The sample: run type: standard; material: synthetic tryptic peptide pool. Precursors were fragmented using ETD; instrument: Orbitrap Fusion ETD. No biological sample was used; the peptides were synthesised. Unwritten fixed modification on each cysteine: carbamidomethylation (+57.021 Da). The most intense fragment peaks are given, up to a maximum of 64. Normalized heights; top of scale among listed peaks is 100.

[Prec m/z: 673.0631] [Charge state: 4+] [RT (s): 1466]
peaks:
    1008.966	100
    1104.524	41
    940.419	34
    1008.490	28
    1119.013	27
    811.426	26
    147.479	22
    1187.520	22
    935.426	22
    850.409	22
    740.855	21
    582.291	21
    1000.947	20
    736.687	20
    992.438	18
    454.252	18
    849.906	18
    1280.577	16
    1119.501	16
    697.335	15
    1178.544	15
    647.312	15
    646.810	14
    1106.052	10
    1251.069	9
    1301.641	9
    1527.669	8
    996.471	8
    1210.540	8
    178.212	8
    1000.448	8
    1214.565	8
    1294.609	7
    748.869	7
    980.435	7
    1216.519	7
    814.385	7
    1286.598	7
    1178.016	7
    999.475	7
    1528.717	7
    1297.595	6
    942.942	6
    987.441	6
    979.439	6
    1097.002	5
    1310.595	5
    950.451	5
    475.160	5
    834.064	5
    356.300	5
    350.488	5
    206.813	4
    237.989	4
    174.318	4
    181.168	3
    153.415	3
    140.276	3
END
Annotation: z4 454.252, z10^2 582.291, z11^2 646.810, z11^2 iso1 647.312, z12^2 697.335, z13^2 740.855, z7 811.426, z14^2 814.385, z15^2 849.906, z15^2 iso1 850.409, c9 935.426, c18^2 940.419, c10 992.438, z18^2 999.475, c21^2 1119.013, c22^2 1187.520, c12 1210.540, c24^2 1280.577, c13 1297.595, c15 1527.669
Putative IDs:
  SSSGYPPNQGAFSTEQSHYPPHSVK | 99%
Modifications: none | Elemental formula: C118H169N33O40 | Theoretical neutral mass: 2688.2205 Da | Intensity explained: 44% | Bond coverage: 12 of 24 | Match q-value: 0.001 | Neutral mass: 2688.223 Da